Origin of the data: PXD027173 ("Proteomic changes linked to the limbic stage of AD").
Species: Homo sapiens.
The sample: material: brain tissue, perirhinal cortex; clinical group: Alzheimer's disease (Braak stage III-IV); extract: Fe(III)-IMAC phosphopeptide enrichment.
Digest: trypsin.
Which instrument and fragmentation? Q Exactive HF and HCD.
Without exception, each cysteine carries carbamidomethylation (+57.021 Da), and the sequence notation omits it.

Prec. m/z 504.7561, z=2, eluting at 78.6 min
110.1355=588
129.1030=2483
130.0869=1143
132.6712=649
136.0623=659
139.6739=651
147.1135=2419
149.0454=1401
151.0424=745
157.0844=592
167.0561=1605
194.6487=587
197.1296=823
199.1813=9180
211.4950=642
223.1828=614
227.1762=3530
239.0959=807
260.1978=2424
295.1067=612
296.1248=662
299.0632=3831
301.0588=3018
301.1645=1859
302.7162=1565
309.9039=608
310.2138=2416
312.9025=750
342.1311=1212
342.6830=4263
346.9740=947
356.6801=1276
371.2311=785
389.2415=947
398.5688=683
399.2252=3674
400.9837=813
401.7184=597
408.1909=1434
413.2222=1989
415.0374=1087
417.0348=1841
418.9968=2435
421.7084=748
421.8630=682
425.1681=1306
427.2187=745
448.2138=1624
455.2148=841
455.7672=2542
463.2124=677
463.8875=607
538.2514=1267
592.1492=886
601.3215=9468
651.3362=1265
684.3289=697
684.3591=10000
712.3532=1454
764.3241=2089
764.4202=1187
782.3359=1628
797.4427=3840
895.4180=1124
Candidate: LLT[+79.9663]PDEIK
Confidence: 99%
Chemical formula: C42H74N9O17P
Calculated mass: 1007.4940 Da
Mass error: +3.6 ppm
Share of listed intensity explained: 64%
Bonds covered: 6 of 7
From protein: BTB/POZ domain-containing protein KCTD16 (KCTD16, Q68DU8)
Taxon: Homo sapiens
Matched peaks: y1-H2O+ (129.1030); y1-NH3+ (130.0869); y1+ (147.1135); a2+ (199.1813); b2+ (227.1762); y2+ (260.1978); internal LT[+79.9663] (295.1067); y5++ (301.1645); b3-H3PO4+ (310.2138); internal PDE (342.1311); y6-H3PO4++ (342.6830); y3-H2O+ (371.2311); y3+ (389.2415); y7-H3PO4++ (399.2252); b3+ (408.1909); y7++ (448.2138); internal PDEI (455.2148); prec-H3PO4++ (455.7672); y5+ (601.3215); b6-H3PO4+ (651.3362); y6-H3PO4+ (684.3591); y6-H2O+ (764.3241); b7-H3PO4+ (764.4202); y6+ (782.3359); y7-H3PO4+ (797.4427); y7+ (895.4180)